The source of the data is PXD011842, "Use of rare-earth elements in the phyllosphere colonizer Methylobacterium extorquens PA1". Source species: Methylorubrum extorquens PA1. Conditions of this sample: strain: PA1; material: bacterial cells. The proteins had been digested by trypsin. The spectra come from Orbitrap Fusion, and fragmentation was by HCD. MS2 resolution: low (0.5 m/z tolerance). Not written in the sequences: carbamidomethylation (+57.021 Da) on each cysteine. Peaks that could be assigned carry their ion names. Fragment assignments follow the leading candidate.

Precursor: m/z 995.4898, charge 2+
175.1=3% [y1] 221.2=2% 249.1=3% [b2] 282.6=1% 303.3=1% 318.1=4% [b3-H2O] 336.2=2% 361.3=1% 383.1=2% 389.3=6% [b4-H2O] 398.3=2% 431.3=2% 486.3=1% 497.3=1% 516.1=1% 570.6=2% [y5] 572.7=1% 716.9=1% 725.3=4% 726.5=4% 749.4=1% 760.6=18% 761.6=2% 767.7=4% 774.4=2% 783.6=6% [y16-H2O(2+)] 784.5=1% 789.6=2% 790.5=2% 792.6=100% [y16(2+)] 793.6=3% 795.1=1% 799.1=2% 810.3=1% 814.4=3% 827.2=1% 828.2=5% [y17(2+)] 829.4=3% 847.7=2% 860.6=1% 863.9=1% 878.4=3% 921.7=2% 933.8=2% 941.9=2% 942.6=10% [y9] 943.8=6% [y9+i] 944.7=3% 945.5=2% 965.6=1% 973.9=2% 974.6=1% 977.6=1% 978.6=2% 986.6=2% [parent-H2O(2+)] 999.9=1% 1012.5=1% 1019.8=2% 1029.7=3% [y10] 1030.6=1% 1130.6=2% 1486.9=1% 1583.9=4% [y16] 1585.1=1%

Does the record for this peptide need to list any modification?
Modified: yes (oxidation on M15).

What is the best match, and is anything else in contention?
TFSAPPSTATSPGAM(+15.99)GPIQR
Est. probability: 0.98
Not ruled out: none found

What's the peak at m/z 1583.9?
m/z 1583.9, ion y16, the last 16 residues (PPSTATSPGAMGPIQR), charge 1+.

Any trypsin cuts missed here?
No missed cleavages.